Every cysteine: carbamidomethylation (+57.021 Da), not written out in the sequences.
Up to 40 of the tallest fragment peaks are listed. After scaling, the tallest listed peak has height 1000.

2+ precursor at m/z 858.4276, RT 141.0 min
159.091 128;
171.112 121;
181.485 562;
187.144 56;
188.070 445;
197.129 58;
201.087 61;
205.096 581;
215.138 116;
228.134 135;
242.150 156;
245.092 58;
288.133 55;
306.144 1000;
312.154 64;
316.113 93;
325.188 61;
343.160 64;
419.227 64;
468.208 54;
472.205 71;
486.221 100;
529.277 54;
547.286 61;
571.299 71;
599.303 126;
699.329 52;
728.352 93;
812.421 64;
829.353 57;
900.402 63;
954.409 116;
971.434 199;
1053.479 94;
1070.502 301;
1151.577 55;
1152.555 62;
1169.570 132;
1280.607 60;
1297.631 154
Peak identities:
m/z 306.144: y2
m/z 205.096: y1
m/z 1070.502: b10
m/z 971.434: b9
m/z 242.150: b3
m/z 1297.631: b12
m/z 228.134: VQ internal
m/z 1169.570: b11
m/z 159.091: imm. W
m/z 599.303: b6
m/z 171.112: b2
m/z 954.409: b9-NH3
m/z 215.138: IT internal
m/z 486.221: b5
m/z 1053.479: b10-NH3
m/z 728.352: b7
m/z 316.113: AED internal
m/z 472.205: DIEN internal
m/z 343.160: NEV internal
m/z 419.227: y3
m/z 1152.555: b11-NH3
m/z 201.087: AE internal
m/z 547.286: y4
m/z 1280.607: b12-NH3
m/z 197.129: IT-H2O internal
m/z 187.144: IT-CO internal
m/z 1151.577: b11-H2O
m/z 288.133: y2-H2O
m/z 468.208: b5-H2O
m/z 529.277: y4-H2O
Peptide call: GLAEDIENEVVQITW [near certain, 99%]
PTMs: none; Cleavages seen: 11 of 14; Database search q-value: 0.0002; Protein match: 116 kDa U5 small nuclear ribonucleoprotein component (EFTUD2, Q15029); Position in protein: 695-709; Organism: Homo sapiens; Precursor neutral mass: 1714.841 Da; Termini: one end was not made by the enzyme

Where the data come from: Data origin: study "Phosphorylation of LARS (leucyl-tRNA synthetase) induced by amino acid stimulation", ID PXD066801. The sample was sourced from Homo sapiens. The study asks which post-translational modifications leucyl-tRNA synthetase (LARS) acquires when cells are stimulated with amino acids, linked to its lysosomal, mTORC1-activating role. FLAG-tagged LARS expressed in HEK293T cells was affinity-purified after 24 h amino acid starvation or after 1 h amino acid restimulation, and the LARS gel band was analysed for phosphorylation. Conditions of this sample: strain: HEK293T; material: cells; genotype: overexpression of FLAG-tagged LARS; extract: anti-FLAG affinity purification, in-gel digest of LARS band. Proteolysis was carried out with trypsin. These spectra were measured on Orbitrap Eclipse.